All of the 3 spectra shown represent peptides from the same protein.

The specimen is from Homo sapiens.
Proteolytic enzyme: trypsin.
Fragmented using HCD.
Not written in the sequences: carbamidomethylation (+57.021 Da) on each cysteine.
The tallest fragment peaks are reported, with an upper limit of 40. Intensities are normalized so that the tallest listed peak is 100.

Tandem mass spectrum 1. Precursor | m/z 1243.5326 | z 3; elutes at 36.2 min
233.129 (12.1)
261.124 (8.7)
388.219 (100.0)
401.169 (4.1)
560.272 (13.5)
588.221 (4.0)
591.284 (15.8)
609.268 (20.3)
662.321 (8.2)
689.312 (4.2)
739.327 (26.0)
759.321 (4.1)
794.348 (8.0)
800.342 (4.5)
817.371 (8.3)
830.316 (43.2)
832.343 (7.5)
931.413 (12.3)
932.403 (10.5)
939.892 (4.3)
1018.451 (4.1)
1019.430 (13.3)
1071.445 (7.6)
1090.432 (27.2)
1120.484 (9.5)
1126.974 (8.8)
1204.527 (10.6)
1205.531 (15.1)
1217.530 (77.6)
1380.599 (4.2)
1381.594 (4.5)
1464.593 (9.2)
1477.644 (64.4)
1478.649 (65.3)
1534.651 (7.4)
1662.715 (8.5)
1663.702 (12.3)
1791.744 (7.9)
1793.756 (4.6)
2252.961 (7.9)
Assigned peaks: 388.219 -> y4 | 560.272 -> y6 +GD | 689.312 -> y7 +E | 817.371 -> y8 +Q | 932.403 -> y9 +D | 1019.430 -> y10 +S | 1120.484 -> y11 +T | 1217.530 -> y12 +P | 609.268 -> y12++ | 1380.599 -> y13 +Y | 1477.644 -> y14 +P | 739.327 -> y14++ | 1662.715 -> y16 +GQ | 591.284 -> b5 | 662.321 -> b6 +A | 931.413 -> b9 +GPD | 1018.451 -> b10 +S | 1204.527 -> b11 +W | 1534.651 -> b15 | 1663.702 -> b16 +E | 832.343 -> b16++ | 1791.744 -> b17 +Q | 939.892 -> b18++ +S | 800.342 -> y8-NH3 | 794.348 -> y15-H2O++ | 759.321 -> b15-NH3++ | 233.129 -> internal PY-CO | 261.124 -> internal PY | 401.169 -> internal PTSD | 1205.531 -> b11 iso1 | 1381.594 -> y13 iso1 | 1478.649 -> y14 iso1
Possible sequences:
- KSM[+15.9949]LDAGPDSWGSDAEQSTSGQPYPTSDQEGDPGSK, 0.99

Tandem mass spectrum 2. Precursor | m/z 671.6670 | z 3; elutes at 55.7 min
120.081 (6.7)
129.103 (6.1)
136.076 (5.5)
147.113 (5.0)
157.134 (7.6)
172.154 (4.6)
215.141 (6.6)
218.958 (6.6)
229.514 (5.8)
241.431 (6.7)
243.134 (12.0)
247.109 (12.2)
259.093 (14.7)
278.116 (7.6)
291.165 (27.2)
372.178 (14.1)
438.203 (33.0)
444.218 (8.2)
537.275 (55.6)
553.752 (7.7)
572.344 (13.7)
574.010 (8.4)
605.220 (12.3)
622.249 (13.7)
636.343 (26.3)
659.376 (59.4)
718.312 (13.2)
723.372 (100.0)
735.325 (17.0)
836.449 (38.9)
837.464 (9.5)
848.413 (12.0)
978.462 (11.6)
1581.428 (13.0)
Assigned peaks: 147.113 -> y1 +K | 291.165 -> y3 +SG | 438.203 -> y4 +M[+15.9949] | 537.275 -> y5 +V | 636.343 -> y6 +V | 723.372 -> y7 +S | 836.449 -> y8 +I | 622.249 -> b5 | 735.325 -> b6 +I | 848.413 -> b7 +L | 129.103 -> y1-H2O | 572.344 -> y6-CH4SO | 659.376 -> y7-CH4SO | 605.220 -> b5-NH3 | 718.312 -> b6-NH3 | 215.141 -> internal EI-CO | 243.134 -> internal EI | 259.093 -> internal EE | 278.116 -> internal YN | 372.178 -> internal LEE | 136.076 -> imm Y
Possible sequences:
- QYNSEILEEAISVVM[+15.9949]SGK, 0.99

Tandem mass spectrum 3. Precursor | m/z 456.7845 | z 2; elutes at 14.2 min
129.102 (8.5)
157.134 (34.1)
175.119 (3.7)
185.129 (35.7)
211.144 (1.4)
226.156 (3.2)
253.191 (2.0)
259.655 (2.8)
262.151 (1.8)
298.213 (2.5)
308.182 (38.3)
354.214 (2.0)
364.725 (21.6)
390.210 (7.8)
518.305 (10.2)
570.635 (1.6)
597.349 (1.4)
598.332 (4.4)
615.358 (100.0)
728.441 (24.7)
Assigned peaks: 175.119 -> y1 +R | 262.151 -> y2 +S | 390.210 -> y3 +Q | 518.305 -> y4 +K | 259.655 -> y4++ | 615.358 -> y5 +P | 308.182 -> y5++ | 728.441 -> y6 +L | 364.725 -> y6++ | 185.129 -> b2 +AI | 298.213 -> b3 +L | 597.349 -> y5-H2O | 598.332 -> y5-NH3 | 157.134 -> a2 | 211.144 -> internal LP | 226.156 -> internal PK | 354.214 -> internal PKQ
Possible sequences:
- AILPKQSR, 0.99

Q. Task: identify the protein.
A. Ligand-dependent corepressor (LCOR, Q96JN0).

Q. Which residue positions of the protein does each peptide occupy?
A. AILPKQSR (294-301), KSMLDAGPDSWGSDAEQSTSGQPYPTSDQEGDPGSK (302-337), QYNSEILEEAISVVMSGK (348-365).

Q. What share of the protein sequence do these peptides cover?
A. Of the 433 residues in the protein, the peptides cover 62, or 14%.